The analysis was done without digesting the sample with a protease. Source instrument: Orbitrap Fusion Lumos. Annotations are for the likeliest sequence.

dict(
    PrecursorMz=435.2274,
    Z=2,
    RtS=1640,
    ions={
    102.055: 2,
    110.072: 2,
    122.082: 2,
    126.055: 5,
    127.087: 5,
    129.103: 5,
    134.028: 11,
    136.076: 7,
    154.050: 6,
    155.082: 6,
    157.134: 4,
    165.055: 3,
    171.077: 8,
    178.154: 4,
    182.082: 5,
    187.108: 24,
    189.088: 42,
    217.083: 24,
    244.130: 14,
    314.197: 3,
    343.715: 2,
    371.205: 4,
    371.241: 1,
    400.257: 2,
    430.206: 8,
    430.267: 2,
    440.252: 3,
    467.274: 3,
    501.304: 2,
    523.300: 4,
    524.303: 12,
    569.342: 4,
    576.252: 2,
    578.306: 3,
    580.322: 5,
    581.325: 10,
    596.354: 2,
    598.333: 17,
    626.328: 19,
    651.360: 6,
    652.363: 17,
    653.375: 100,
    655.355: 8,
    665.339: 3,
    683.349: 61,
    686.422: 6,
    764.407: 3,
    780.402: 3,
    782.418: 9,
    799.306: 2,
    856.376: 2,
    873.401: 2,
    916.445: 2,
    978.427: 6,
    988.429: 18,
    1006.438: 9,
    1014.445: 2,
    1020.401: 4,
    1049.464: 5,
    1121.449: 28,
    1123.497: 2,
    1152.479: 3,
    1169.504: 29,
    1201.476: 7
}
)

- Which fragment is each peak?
  187.108 [y2 +PA] | 244.130 [y3 +G] | 440.252 [y5 +PV] | 596.354 [y6 +R] | 653.375 [y7 +G] | 782.418 [y8 +E] | 217.083 [b2 +SE] | 430.206 [b4 +GR] | 626.328 [b6 +PV] | 683.349 [b7 +G] | 780.402 [b8 +P] | 764.407 [y8-H2O] | 665.339 [b7-H2O] | 189.088 [a2] | 598.333 [a6] | 655.355 [a7] | 127.087 [GP-CO internal] | 155.082 [GP internal] | 102.055 [imm. E]

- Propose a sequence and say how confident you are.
  1) SEGRPVGPA (0.99)

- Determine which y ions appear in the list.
  y2, y3, y5, y6, y7 and y8.

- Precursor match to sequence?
  The error is 0.0 ppm, given a calculated m/z of 435.2274.